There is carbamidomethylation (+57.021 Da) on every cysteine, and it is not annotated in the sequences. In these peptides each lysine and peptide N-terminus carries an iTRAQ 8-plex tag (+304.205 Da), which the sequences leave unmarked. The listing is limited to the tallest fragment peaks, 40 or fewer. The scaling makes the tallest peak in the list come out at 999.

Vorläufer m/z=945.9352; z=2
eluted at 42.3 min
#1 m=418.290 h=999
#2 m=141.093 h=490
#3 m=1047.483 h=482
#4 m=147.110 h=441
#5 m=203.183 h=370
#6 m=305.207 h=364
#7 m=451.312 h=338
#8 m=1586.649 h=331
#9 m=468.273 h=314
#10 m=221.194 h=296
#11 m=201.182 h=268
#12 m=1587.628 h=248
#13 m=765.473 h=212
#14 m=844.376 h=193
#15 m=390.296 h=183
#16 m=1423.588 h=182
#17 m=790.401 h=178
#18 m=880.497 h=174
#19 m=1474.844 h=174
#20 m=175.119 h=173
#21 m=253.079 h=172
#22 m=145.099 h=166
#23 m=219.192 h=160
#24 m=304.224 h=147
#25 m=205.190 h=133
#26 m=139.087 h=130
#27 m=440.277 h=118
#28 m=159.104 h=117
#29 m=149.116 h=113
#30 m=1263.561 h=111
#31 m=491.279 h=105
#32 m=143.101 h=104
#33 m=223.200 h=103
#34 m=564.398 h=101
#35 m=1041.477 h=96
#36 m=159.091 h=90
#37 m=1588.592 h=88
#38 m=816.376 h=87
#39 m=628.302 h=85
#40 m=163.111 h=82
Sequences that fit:
1) YCSEPCPAGFWGR, probability 0.90
Elemental formula: C77[13C]7H119N22[15N]O23S2
Backbone bonds with an ion: 5 of 12
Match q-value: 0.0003
Measured neutral mass: 1889.856 Da
Stretches of unproven order: S3-E4, P5-C6, P7-G12
Explained peaks: 175.119: y1, 790.401: y7, 1047.483: y9, 1263.561: y11, 1423.588: y12, 468.273: b1, 628.302: b2, 844.376: b4, 440.277: a1, 159.091: imm. W

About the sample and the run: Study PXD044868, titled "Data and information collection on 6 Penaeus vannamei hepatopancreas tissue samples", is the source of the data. Organism(s): Penaeus vannamei. Recorded for this sample: material: hepatopancreas; treatment: white spot syndrome virus infection; time: 12 h post infection. Digestion was done with trypsin. Instrument = Q Exactive HF.